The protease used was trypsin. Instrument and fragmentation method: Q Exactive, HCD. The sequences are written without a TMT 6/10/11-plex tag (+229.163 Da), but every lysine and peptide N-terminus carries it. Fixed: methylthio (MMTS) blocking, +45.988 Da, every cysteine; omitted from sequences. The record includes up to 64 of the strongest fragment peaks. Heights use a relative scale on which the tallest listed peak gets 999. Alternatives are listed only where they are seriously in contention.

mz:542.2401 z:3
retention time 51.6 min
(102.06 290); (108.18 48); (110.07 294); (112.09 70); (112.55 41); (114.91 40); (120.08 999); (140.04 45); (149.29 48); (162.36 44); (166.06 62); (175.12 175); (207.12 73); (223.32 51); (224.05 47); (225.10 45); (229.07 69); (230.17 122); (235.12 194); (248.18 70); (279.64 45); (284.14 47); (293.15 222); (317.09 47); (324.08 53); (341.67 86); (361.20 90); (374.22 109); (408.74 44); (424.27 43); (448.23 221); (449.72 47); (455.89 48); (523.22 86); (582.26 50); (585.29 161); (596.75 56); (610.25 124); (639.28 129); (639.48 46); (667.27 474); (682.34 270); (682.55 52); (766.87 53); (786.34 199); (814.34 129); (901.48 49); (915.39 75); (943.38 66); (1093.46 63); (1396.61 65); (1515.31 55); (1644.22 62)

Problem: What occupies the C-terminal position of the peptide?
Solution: It is arginine (R).

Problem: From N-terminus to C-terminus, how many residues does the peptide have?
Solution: Residues: 12.

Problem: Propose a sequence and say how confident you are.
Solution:
1. GSCSGFEPHSWR (confidence 0.90)

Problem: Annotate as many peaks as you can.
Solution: 102.06 imm. E | 110.07 imm. H | 112.09 imm. R-NH3 | 120.08 imm. F | 175.12 y1+ | 207.12 internal-PH-CO | 225.10 internal-HS | 230.17 tag ion | 235.12 internal-PH | 284.14 y4-H2O++ | 293.15 y4++ | 341.67 y5++ | 361.20 y2+ | 374.22 b2+ | 448.23 y3+ | 523.22 b3+ | 582.26 a4+ | 585.29 y4+ | 610.25 b4+ | 639.28 a5+ | 667.27 b5+ | 682.34 y5+ | 786.34 a6+ | 814.34 b6+ | 915.39 a7+ | 943.38 b7+

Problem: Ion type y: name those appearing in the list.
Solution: y1, y2, y3, y4 and y5.